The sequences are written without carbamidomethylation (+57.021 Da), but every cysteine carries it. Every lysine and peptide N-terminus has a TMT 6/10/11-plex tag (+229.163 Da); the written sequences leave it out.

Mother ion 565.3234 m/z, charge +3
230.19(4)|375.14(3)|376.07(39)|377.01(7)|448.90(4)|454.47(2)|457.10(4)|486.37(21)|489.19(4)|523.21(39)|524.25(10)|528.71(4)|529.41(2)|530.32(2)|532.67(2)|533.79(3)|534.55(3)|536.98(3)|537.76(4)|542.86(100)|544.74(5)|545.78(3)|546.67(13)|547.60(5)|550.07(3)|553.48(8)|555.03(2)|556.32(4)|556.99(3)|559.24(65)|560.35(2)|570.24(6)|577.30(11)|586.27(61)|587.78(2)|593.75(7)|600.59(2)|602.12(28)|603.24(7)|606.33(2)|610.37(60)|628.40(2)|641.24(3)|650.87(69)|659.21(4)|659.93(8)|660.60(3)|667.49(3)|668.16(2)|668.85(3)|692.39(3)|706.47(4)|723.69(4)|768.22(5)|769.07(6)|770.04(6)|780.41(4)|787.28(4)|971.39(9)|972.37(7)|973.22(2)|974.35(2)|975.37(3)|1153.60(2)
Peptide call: DSGLPSQGLSFK [almost certain, 99%]
Elemental formula: C70[13C]8H126N16[15N]2O23 | Calculated mass: 1692.9452 Da | Precursor mass error: +1.9 ppm | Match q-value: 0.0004 | Neutral mass: 1692.948 Da | Residues the ladder does not order: D1-G3, P5-Q7
Annotated peaks: 376.07 (y1+ +K), 523.21 (y2+ +F), 610.37 (y3+ +S), 780.41 (y5+ +GL), 546.67 (y8++ +PSQ), 489.19 (b3+ +DSG), 602.12 (b4+ +L), 971.39 (b8+), 486.37 (b8++), 542.86 (b9++ +L), 586.27 (b10++ +S), 577.30 (b10-H2O++), 650.87 (b11-H2O++), 559.24 (precursor-H2O+++), 377.01 (y1+ iso1), 524.25 (y2+ iso1)

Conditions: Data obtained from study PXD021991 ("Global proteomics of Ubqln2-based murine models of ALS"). Species in the dataset: Homo sapiens and Mus musculus. Experimental condition: material: hippocampus; tmt channels: Ubqln2 knockout and wild type littermates mixed; method: TMT10-plex SPS-MS3, Orbitrap Fusion; fraction: 10. Proteolysis: trypsin. Which fragmentation method? CID. Fragment tolerance: 0.5 m/z.